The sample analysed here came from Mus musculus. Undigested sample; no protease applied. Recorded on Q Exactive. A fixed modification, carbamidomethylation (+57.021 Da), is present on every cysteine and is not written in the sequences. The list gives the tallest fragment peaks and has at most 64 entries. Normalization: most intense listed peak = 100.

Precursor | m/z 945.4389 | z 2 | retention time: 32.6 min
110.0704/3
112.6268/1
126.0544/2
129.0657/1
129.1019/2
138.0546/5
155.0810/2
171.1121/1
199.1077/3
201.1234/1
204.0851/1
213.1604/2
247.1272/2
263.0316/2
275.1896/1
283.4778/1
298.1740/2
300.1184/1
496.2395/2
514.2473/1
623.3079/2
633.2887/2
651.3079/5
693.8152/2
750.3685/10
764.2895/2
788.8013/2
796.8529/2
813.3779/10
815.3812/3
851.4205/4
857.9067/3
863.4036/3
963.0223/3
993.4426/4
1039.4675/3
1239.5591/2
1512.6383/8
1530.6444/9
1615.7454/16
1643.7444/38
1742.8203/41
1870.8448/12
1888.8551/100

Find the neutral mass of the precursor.
1888.863 Da, the result of (m/z minus 1.00728) times 2.

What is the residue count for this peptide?
It contains 17 residues.

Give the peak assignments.
247.1272 = y2 +VE, 1039.4675 = y9, 1239.5591 = y11 +VT, 796.8529 = y14^2 +SEH, 199.1077 = b2 +TP, 298.1740 = b3 +V, 514.2473 = b5 +SE, 651.3079 = b6 +H, 750.3685 = b7 +V, 851.4205 = b8 +T, 693.8152 = b12^2, 1530.6444 = b14 +GS, 1643.7444 = b15 +L, 1742.8203 = b16 +V, 496.2395 = b5-18, 633.2887 = b6-18, 1512.6383 = b14-18, 813.3779 = b15-18^2, 863.4036 = b16-17^2, 171.1121 = a2, 623.3079 = a6, 1615.7454 = a15, 201.1234 = int. VT, 213.1604 = int. LV, 110.0704 = H immonium

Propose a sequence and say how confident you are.
TPVSEHVTKCCSGSLVE (prob. 0.99)

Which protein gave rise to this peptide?
Albumin (Alb, P07724), residues 491 to 507.

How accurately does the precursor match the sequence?
Against the calculated m/z of 945.4402, the error is -1.4 ppm.

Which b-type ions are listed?
b2, b3, b5, b6, b7, b8, b12, b14, b15 and b16.